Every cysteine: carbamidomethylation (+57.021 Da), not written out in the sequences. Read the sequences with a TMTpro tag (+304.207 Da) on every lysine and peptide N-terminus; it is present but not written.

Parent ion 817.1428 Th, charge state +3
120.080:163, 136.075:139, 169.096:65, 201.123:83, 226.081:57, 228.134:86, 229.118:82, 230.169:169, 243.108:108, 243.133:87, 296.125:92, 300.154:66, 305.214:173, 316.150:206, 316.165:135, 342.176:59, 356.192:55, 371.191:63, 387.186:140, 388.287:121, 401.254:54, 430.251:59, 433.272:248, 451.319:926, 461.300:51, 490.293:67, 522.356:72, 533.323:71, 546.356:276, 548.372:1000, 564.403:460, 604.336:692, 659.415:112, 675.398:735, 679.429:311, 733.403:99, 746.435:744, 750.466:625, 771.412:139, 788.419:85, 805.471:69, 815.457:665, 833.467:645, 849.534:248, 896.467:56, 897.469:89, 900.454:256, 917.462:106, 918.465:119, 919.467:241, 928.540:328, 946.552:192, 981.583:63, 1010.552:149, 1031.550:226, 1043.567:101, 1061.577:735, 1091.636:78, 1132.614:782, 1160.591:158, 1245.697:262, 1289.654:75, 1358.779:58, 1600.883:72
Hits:
#1 QLEASLDALLNQVADLK: 0.99
PTMs: only the fixed ones; Chemical formula: C96[13C]14H187N23[15N]4O34; Monoisotopic mass: 2448.4085 Da; Error: -0.8 ppm; Intensity explained: 66%; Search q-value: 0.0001; Source protein: Mediator of RNA polymerase II transcription subunit 8 (Med8, Q9D7W5); Observed mass: 2448.407 Da; Stretches of unproven order: N11-Q12
Identified fragments:
451.319 y1
564.403 y2
679.429 y3
750.466 y4
849.534 y5
1091.636 y7
433.272 b1
546.356 b2
675.398 b3
746.435 b4
833.467 b5
946.552 b6
1061.577 b7
1132.614 b8
1245.697 b9
1358.779 b10
1600.883 b12
815.457 b5-H2O
928.540 b6-H2O
1043.567 b7-H2O
805.471 a5
201.123 internal SL
228.134 internal LN
229.118 internal LD
243.108 internal NQ
243.133 internal LE
300.154 internal LDA
316.150 internal SLD
342.176 internal NQV
356.192 internal LNQ
387.186 internal ASLD
305.214 cleaved tag

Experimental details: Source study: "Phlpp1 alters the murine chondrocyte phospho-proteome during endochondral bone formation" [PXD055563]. Species sampled: Mus musculus. Recorded for this sample: material: chondrocytes; extract: total protein (unenriched); fraction: 12. Proteins were cut into peptides with trypsin. Instrument: Orbitrap Fusion Lumos.